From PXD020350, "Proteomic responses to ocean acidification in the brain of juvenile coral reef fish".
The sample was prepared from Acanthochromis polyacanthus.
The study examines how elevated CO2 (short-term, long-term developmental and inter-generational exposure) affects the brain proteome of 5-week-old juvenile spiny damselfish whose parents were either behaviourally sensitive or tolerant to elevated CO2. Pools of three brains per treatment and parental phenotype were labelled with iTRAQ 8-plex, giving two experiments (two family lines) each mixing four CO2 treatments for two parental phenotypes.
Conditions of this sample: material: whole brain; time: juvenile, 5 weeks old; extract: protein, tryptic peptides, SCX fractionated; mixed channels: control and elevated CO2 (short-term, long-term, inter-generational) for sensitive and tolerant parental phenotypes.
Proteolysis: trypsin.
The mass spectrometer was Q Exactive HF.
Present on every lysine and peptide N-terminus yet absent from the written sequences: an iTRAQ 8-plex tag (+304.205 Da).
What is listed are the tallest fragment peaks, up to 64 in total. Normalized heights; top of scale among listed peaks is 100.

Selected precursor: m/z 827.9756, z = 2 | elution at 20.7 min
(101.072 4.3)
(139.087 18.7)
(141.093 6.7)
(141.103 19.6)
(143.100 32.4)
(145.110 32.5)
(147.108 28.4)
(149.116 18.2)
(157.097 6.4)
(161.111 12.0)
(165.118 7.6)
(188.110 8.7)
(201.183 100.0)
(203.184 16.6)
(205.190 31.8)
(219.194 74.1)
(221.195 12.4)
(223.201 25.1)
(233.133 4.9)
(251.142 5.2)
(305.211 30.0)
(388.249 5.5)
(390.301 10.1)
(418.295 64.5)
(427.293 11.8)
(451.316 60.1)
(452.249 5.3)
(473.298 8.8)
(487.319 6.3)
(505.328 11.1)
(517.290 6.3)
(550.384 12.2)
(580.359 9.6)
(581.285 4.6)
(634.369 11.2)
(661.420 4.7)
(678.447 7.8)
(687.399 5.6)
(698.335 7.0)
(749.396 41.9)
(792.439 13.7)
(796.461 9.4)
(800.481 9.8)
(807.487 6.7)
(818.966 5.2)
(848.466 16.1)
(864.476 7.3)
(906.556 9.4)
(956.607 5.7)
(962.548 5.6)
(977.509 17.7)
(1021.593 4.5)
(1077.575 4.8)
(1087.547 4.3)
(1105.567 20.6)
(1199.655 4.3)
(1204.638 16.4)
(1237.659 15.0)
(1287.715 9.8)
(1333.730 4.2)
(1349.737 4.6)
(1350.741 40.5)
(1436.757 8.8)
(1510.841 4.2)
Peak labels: 101.072 Q immonium, 305.211 tag ion, 390.301 a1, 418.295 b1, 451.316 y1, 487.319 b2-18, 505.328 b2, 550.384 y2, 634.369 b3, 661.420 y3-17, 678.447 y3, 749.396 b4, 807.487 y4, 818.966 prec-18^2, 848.466 b5, 906.556 y5, 977.509 b6, 1021.593 y6, 1077.575 a7, 1087.547 b7-18, 1105.567 b7, 1204.638 b8, 1237.659 y8
First choice: LSEDVEQVK
Estimated confidence: confident
Monoisotopic mass: 1653.9399 Da | Precursor error: -1.9 ppm | Bonds covered: 8 of 8 | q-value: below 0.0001 | Species: Acanthochromis polyacanthus